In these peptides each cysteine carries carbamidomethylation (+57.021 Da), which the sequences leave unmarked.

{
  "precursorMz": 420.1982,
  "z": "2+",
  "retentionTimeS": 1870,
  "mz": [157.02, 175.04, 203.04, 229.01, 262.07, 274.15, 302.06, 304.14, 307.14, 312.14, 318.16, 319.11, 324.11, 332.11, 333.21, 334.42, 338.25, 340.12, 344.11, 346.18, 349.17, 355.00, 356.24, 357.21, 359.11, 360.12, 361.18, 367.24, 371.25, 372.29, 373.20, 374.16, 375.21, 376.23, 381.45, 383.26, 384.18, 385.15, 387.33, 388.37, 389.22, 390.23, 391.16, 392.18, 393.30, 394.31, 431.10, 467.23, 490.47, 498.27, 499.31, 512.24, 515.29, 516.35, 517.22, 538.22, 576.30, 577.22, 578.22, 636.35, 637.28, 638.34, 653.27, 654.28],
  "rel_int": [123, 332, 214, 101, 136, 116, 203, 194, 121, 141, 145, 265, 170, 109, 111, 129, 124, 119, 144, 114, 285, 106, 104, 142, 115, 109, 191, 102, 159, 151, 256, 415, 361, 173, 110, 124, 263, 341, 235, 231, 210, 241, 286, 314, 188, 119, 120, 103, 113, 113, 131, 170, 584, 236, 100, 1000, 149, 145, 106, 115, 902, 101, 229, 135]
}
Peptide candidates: {"SDVEFSR": 0.98}
Precursor mass error: -0.3 ppm
Share of listed intensity explained: 29%
Cleavages seen: 4 of 6
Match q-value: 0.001
Observed mass: 838.382 Da
Fragment assignments:
- 262.07: y2
- 538.22: y4
- 637.28: y5
- 203.04: b2
- 302.06: b3
- 431.10: b4
- 391.16: y3-H2O
- 392.18: y3-NH3
- 274.15: a3
- 175.04: y1 or a2
- 638.34: y5 M+1

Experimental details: Sampled organism(s): Trypanosoma cruzi Dm28c. Sample conditions: strain: Dm28c; genotype: wild type. Peptides were produced with trypsin as the protease. The measurements were made on LTQ Orbitrap XL ETD. Fragments were measured at unit resolution, so match them within 0.5 m/z.